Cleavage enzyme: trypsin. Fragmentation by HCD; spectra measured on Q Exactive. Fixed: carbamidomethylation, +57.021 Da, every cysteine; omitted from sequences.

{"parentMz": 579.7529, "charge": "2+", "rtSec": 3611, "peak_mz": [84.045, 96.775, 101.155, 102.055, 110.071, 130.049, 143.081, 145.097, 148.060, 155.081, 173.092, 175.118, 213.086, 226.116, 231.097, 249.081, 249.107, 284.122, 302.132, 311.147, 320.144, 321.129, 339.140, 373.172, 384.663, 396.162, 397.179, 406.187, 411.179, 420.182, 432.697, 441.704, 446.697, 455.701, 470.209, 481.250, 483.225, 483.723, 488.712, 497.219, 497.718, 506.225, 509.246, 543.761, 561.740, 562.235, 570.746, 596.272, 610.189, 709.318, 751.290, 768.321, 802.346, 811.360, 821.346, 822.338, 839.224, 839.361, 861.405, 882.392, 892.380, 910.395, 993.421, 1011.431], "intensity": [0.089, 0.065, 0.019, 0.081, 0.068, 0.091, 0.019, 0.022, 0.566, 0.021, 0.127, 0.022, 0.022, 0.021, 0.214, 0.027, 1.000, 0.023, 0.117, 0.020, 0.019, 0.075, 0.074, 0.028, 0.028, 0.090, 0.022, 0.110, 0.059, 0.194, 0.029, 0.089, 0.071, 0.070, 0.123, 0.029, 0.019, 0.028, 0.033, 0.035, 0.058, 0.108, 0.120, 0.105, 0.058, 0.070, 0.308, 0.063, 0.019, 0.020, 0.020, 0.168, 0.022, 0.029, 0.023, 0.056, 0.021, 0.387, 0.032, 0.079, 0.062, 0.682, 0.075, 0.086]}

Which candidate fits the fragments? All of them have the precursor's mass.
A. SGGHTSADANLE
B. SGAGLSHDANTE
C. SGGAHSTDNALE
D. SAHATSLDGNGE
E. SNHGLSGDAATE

E

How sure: almost certain
Matched peaks:
249.107  y2
910.395  b10
148.060  y1
839.361  b9
570.746  parent-18^2
231.097  y2-18
420.182  b9^2
768.321  b8
173.092  int. AT
470.209  y10-18^2
509.246  b5
302.132  y3-18
506.225  b11^2
130.049  y1-18
396.162  b4
84.045  immonium E-18
1011.431  b11
102.055  immonium E
993.421  b11-18
321.129  b3-18
339.140  b3
446.697  b10-18^2
455.701  b10^2
110.071  immonium H
596.272  b6
892.380  b10-18
411.179  b9-18^2
497.718  b11-17^2
822.338  b9-17
497.219  b11-18^2
811.360  a9
481.250  a5
384.663  b8^2
373.172  y4-18
821.346  b9-18
145.097  int. AT-28
802.346  y9-18
155.081  int. AT-18
311.147  a3
751.290  b8-17
320.144  y3
143.081  int. AA